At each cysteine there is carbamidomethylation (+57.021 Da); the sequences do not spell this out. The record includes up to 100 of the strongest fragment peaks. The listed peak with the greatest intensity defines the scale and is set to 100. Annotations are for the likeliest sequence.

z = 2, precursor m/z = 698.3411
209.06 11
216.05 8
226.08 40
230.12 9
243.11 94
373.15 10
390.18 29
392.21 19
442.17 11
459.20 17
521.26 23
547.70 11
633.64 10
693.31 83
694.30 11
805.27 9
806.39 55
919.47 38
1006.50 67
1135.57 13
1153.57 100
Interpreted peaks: y(11) at 1153.57; b(2) at 243.11; y(7) at 693.31; y(10) at 1006.50; y(8) at 806.39; b(2)-NH3 at 226.08; y(9) at 919.47; b(3) at 390.18; y(5) at 521.26; y(4) at 392.21; b(4)-H2O at 459.20; y(11)-H2O at 1135.57; b(3)-NH3 at 373.15
Possible identities: {"NQFSLIGDEGTSK": 0.99}
PTMs: none
Error: -0.1 ppm
Cleavages seen: 7 of 12
From protein: PAT complex subunit CCDC47 (RvY_14291-1, A0A1D1VQR8)
Position in protein: 206-218
Precursor neutral mass: 1394.668 Da
Order taken from the database: N1-Q2, G7-D8, G10-K13

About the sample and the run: The study covers Ramazzottius varieornatus and Hypsibius exemplaris. The digest was prepared with trypsin. Fragmentation: HCD; instrument: Orbitrap Exploris 480.